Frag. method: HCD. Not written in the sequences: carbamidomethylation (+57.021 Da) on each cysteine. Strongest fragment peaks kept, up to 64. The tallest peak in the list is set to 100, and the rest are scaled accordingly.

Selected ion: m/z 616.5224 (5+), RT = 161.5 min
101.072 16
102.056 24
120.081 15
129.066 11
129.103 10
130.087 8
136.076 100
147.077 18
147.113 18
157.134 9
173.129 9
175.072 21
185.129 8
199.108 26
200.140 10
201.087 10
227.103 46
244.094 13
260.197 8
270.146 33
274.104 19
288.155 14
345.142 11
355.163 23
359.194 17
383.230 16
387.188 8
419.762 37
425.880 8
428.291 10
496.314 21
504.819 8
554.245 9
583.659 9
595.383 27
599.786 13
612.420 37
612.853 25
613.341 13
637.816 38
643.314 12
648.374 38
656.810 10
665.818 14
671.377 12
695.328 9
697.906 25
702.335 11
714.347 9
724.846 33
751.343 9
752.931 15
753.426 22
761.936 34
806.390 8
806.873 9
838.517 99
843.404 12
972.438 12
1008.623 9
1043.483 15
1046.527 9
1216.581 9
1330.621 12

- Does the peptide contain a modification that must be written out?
  No reportable modification.

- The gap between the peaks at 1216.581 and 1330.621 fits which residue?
  Observed 114.040, residue mass 114.043, matched to asparagine (N).

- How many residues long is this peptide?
  The peptide has 29 residues.

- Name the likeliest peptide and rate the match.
  SSLAEEAARATENPEQVASEGLPEPVLRK
Assignment confidence: 0.99

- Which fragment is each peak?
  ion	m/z
y1	147.113
y5	612.420
y7	838.517
y7++	419.762
y9	1008.623
y9++	504.819
y11++	612.853
y12++	648.374
y13++	697.906
y14++	761.936
y16+++	583.659
b2	175.072
b3	288.155
b4	359.194
b12	1216.581
b13	1330.621
b13++	665.818
b14++	714.347
y1-H2O	129.103
y1-NH3	130.087
y3-NH3++	200.140
y14-H2O++	752.931
y14-NH3++	753.426
b3-H2O	270.146
b12-H2O++	599.786
b13-H2O++	656.810
a2	147.077
internal LA-CO	157.134
internal LA	185.129
internal PE-CO	199.108
internal AE	201.087
internal PE	227.103
internal EN	244.094
internal SEG	274.104
internal TEN	345.142
internal PEQ	355.163
internal VASE	387.188
imm(Q)	101.072
imm(E)	102.056

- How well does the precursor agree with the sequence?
  By calculation the m/z is 616.5199, which means an error of +4.1 ppm.